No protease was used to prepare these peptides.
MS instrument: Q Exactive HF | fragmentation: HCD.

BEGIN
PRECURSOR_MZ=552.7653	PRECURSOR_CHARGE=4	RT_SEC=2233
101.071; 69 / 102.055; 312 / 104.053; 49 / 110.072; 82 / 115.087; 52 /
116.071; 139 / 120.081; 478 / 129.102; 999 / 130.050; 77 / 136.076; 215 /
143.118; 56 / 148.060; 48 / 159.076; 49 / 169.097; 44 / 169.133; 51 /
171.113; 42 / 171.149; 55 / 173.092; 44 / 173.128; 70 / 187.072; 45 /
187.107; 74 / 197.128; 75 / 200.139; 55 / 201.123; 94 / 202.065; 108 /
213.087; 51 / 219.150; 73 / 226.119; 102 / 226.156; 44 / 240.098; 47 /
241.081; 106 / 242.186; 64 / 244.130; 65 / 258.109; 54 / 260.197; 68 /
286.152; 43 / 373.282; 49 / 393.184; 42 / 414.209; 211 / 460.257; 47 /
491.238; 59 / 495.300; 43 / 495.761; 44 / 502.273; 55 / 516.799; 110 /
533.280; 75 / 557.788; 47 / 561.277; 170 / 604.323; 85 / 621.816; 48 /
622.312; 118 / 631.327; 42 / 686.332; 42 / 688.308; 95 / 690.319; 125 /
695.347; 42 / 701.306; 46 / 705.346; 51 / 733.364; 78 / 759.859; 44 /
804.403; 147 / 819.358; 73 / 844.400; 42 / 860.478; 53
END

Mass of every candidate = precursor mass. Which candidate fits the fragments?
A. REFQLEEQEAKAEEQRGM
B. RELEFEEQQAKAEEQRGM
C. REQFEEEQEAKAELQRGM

Best fit: C

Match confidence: very high
Annotation:
120.081 → F immonium
102.055 → E immonium
414.209 → b3+
561.277 → b4+
804.403 → y7+
690.319 → b5+
622.312 → y11-NH3++
604.323 → y5+
733.364 → y6+
533.280 → a4+
819.358 → b6+
101.071 → Q immonium
491.238 → y4+
502.273 → y9++
104.053 → M immonium
621.816 → y11-H2O++
557.788 → y10-H2O++
759.859 → y13++
286.152 → b2+
686.332 → y12-H2O++
695.347 → y12++